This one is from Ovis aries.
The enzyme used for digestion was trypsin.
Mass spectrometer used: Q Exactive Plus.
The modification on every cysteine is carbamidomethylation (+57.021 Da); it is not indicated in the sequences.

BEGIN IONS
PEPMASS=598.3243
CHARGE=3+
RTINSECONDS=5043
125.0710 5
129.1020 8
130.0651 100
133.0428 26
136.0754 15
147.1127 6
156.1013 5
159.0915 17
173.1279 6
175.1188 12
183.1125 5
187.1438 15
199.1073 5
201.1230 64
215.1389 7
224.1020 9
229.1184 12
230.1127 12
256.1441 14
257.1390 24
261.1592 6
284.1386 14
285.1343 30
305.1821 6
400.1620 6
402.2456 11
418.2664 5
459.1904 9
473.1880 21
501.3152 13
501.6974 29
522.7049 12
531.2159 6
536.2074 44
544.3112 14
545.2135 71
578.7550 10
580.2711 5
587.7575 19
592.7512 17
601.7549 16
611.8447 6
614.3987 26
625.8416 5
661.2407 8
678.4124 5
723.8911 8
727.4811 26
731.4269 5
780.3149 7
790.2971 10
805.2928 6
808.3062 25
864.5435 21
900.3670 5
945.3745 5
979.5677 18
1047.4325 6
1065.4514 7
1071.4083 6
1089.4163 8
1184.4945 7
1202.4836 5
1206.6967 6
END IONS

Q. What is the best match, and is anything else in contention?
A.
1) DLTQENIDHLLVNLR 99%

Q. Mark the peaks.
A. y1 +R at 175.1188, y3 +NL at 402.2456, y4 +V at 501.3152, y5 +L at 614.3987, y6 +L at 727.4811, y7 +H at 864.5435, y8 +D at 979.5677, y10 +NI at 1206.6967, b2 +DL at 229.1184, y12-17(2+) at 723.8911, a2 at 201.1230

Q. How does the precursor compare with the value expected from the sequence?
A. The computed m/z is 598.3232; the error is therefore +1.8 ppm.

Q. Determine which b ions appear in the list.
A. b2.

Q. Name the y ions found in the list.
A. y1, y3, y4, y5, y6, y7, y8 and y10.

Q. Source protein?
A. Adenylate kinase 7 (AK7, A0AC11BN33), residues 314 to 328.